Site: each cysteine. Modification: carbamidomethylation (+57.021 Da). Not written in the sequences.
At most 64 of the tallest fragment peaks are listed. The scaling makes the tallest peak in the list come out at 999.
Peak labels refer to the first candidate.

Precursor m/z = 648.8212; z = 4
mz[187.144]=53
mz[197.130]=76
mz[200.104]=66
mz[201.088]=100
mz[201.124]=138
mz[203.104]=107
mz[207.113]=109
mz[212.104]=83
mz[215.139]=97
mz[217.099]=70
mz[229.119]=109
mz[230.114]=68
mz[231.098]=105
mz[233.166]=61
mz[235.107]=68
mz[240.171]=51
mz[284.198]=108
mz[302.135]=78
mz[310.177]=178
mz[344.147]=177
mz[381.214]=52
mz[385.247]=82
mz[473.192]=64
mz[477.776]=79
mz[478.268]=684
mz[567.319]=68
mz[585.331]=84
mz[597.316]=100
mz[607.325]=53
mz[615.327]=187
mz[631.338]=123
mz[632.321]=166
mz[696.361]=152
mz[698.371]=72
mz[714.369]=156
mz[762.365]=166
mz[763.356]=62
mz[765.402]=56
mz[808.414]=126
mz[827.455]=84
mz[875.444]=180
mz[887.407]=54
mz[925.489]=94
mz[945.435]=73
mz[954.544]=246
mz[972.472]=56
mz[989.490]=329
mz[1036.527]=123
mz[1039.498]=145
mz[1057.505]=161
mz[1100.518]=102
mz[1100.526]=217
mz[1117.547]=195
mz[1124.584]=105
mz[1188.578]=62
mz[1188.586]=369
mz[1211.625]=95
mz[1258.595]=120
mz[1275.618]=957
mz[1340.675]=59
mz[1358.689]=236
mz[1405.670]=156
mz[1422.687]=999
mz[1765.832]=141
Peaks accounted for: 310.177 is y(2) +YK, 381.214 is y(3) +A, 478.268 is y(4) +P, 615.327 is y(5) +H, 762.365 is y(6) +M[Oxidation], 875.444 is y(7) +L, 989.490 is y(8) +N, 1117.547 is y(9) +Q, 1188.586 is y(10) +A, 1275.618 is y(11) +S, 1422.687 is y(12) +F, 1765.832 is y(15) +DDI, 284.198 is b(3) +GLL, 385.247 is b(4) +T, 585.331 is b(6) +EA, 714.369 is b(7) +E, 827.455 is b(8) +L, 1057.505 is b(10) +DD, 925.489 is y(8)-CH4SO, 972.472 is y(8)-NH3, 1100.518 is y(9)-NH3, 1124.584 is y(10)-CH4SO, 1211.625 is y(11)-CH4SO, 1258.595 is y(11)-NH3, 1358.689 is y(12)-CH4SO, 1405.670 is y(12)-NH3, 567.319 is b(6)-H2O, 696.361 is b(7)-H2O, 1039.498 is b(10)-H2O, 187.144 is internal LT-CO, 197.130 is internal LT-H2O, 200.104 is internal AQ, 201.088 is internal EA, 201.124 is internal LD-CO, 203.104 is internal TE-CO, 207.113 is internal FS-CO, 215.139 is internal LT, 217.099 is internal FS-H2O, 229.119 is internal LD, 231.098 is internal TE, 235.107 is internal FS, 302.135 is internal TEA, 344.147 is internal LDD, 473.192 is internal ELDD
Suggested sequence: GLLTEAELDDIFSAQNLM[Oxidation]HPAYK
Assignment confidence: very strong
PTMs: oxidation on M18; Chemical formula: C115H178N28O38S; Calculated monoisotopic mass: 2591.2578 Da; Residues whose order the peaks leave open: G1-L3, E5-A6, Y22-K23

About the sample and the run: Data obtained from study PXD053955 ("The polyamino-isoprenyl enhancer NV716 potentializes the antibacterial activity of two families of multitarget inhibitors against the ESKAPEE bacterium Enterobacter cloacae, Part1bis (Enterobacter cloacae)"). This one is from Enterobacter cloacae. Conditions of this sample: strain: ATCC 23355; material: cell lysate; extract: streptavidin enrichment of click-labelled proteins. The proteins had been digested by trypsin. MS/MS acquired on Q Exactive Plus. Multiply charged fragments may be listed at their singly charged m/z, since the data were charge-deconvoluted.